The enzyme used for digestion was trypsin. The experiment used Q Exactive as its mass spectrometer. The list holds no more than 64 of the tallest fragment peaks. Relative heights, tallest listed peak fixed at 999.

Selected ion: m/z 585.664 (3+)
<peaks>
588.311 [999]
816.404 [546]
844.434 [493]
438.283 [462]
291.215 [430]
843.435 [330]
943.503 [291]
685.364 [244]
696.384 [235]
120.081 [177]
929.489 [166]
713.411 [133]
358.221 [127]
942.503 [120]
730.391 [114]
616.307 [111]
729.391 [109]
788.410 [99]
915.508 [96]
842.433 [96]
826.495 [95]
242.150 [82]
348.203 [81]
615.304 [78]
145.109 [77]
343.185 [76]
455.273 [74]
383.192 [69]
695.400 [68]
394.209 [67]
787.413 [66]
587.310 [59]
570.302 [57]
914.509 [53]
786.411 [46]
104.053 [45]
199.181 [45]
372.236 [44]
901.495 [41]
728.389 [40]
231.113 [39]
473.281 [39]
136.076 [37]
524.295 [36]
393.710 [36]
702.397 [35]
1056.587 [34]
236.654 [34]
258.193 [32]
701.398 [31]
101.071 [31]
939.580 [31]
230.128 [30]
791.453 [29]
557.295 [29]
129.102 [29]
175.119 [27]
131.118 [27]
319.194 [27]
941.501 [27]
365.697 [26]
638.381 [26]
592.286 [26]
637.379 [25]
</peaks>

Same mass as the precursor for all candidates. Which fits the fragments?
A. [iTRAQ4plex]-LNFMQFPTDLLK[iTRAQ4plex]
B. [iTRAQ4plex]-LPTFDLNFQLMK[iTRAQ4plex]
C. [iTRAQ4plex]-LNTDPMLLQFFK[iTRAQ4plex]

Final answer: C, [iTRAQ4plex]-LNTDPMLLQFFK[iTRAQ4plex]. Ion types: b and y; matched: 3 for A, 2 for B and 12 for C.

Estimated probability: 0.99
Annotated peaks:
101.071	Q immonium
104.053	M immonium
120.081	F immonium
145.109	intact tag
242.150	int. LQ
258.193	b1
291.215	y1
372.236	b2
438.283	y2
455.273	b3-H2O
473.281	b3
570.302	b4-H2O
588.311	b4
685.364	b5
695.400	y4-H2O
696.384	y4-NH3
713.411	y4
730.391	int. PMLLQF
788.410	a6
816.404	b6
826.495	y5
901.495	a7
929.489	b7
939.580	y6